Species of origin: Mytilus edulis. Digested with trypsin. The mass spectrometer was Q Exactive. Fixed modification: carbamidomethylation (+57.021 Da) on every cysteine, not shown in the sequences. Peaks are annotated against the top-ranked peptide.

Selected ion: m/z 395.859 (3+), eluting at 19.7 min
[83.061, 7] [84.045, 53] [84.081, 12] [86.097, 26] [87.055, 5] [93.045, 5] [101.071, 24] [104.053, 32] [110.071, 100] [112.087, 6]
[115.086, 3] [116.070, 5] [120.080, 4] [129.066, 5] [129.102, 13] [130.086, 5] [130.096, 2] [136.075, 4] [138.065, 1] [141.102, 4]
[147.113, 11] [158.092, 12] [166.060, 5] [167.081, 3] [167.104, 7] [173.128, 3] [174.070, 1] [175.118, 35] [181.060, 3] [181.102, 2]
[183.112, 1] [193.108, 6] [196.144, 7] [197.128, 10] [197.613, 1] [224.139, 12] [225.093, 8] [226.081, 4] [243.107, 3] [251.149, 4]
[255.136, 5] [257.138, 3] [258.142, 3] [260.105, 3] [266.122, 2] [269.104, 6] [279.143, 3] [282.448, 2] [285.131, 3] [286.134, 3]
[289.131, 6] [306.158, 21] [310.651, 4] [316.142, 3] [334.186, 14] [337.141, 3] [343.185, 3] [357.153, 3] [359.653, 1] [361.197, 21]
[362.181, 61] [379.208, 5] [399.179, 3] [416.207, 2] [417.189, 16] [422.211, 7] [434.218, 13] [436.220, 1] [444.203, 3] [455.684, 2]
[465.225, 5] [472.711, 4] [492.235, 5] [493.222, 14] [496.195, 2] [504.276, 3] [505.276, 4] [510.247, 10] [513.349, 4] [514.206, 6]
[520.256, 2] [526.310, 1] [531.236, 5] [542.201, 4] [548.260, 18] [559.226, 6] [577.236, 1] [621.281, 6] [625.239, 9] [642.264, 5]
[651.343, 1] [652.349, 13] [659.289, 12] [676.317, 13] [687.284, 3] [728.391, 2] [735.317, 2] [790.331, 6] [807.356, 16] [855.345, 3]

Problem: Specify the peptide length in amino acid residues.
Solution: The peptide is 9 residues long.

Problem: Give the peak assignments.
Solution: 175.118 y(1), 306.158 y(2), 434.218 y(3), 548.260 y(4), 676.317 y(5), 807.356 y(6), 472.711 y(7)++, 379.208 b(3), 510.247 b(4), 158.092 y(1)-NH3, 289.131 y(2)-NH3, 416.207 y(3)-H2O, 417.189 y(3)-NH3, 531.236 y(4)-NH3, 266.122 y(4)-NH3++, 659.289 y(5)-NH3, 790.331 y(6)-NH3, 224.139 b(2)-H2O, 361.197 b(3)-H2O, 362.181 b(3)-NH3, 181.102 b(3)-H2O++, 492.235 b(4)-H2O, 493.222 b(4)-NH3, 621.281 b(5)-NH3, 310.651 b(5)-H2O++, 735.317 b(6)-NH3, 101.071 a(1), 243.107 int(QN), 251.149 int(IH), 260.105 int(MQ), 269.104 int(HM), 84.045 immonium Q-NH3, 86.097 immonium L/I, 87.055 immonium N, 104.053 immonium M, 110.071 immonium H, 112.087 immonium R-NH3

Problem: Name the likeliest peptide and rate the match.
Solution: QIHMQNQMR
Confidence: confident, 99%

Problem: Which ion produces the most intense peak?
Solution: Identity of m/z 110.071: immonium H - the immonium ion of histidine.

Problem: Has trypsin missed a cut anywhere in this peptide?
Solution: Zero missed sites.